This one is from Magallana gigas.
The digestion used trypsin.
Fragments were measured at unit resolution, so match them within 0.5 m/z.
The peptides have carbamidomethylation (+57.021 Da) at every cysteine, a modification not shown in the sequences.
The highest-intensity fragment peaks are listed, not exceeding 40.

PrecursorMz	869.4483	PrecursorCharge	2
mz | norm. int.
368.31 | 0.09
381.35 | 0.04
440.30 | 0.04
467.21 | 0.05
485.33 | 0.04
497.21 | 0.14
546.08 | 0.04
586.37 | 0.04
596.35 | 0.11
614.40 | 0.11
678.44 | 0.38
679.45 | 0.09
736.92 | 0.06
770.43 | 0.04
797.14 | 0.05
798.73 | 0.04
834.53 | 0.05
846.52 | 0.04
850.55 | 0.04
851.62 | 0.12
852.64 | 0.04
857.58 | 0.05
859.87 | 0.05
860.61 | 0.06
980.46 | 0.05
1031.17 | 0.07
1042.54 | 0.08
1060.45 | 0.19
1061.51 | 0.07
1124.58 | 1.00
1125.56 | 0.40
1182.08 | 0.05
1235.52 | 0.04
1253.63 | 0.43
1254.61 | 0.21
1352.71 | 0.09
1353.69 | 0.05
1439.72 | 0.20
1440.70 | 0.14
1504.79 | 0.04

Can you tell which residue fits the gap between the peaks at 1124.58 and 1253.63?
The spacing comes out at 129.05. That corresponds to glutamate (E), residue mass 129.04.

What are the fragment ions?
368.31 = b_5-H2O+; 381.35 = y_3+; 467.21 = b_6-H2O+; 485.33 = b_6+; 586.37 = a_7+; 596.35 = b_7-H2O+; 614.40 = b_7+; 678.44 = y_6+; 679.45 = y_6+ iso1; 860.61 = precursor-H2O++; 1042.54 = b_10-H2O+; 1060.45 = b_10+; 1061.51 = b_10+ iso1; 1124.58 = y_9+; 1125.56 = y_9+ iso1; 1235.52 = y_10-H2O+; 1253.63 = y_10+; 1254.61 = y_10+ iso1; 1352.71 = y_11+; 1353.69 = y_11+ iso1; 1439.72 = y_12+; 1440.70 = y_12+ iso1; 1504.79 = b_14+

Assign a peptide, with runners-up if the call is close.
AAGVSVEPYWPSLFSK (confidence 0.99)

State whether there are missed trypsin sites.
Count: 0.

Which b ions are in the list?
b6, b7, b10 and b14.

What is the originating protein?
Large ribosomal subunit protein P1 (CGI_10009326, K1QN55), residues 34 to 49 (other genes whose proteins hold it: 2).